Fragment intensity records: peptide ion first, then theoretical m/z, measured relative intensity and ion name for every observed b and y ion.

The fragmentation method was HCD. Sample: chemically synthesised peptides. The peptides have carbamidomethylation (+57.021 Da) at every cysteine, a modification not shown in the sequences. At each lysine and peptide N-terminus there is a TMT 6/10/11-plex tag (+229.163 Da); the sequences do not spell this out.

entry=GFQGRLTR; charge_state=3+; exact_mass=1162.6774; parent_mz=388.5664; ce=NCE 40
	175.119 <999> = y1
	273.180 <20> = y4++
	276.167 <260> = y2
	287.192 <629> = b1
	301.690 <40> = y5++
	365.720 <40> = y6++
	388.224 <110> = b5++
	389.251 <280> = y3
	434.260 <410> = b2
	439.254 <40> = y7++
	562.319 <70> = b3
	619.340 <150> = b4
	730.432 <30> = y6

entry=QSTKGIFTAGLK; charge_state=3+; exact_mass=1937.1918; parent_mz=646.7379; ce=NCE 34
	120.081 <999> = imm F
	358.229 <318> = b1
	376.276 <431> = y1
	445.261 <114> = b2
	452.287 <227> = b4++
	480.798 <375> = b5++
	489.360 <114> = y2
	537.340 <863> = b6++
	546.308 <45> = b3
	546.381 <477> = y3
	610.874 <613> = b7++
	617.418 <431> = y4
	661.398 <522> = b8++
	696.916 <386> = b9++
	718.466 <420> = y5
	725.427 <386> = b10++
	747.476 <91> = y10++
	781.969 <227> = b11++
	790.992 <465> = y11++
	865.534 <340> = y6
	960.588 <45> = b5
	978.619 <34> = y7
	1035.640 <114> = y8

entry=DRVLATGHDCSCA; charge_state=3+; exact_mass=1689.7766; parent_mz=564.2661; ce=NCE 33
	250.086 <280> = y2
	251.153 <50> = b2++
	337.118 <50> = y3
	345.197 <60> = b1
	357.229 <20> = b4++
	392.748 <30> = b5++
	471.782 <250> = b7++
	497.148 <20> = y4
	540.312 <350> = b8++
	597.825 <999> = b9++
	612.175 <10> = y5
	677.840 <200> = b10++
	721.356 <170> = b11++
	784.488 <20> = b5
	942.557 <80> = b7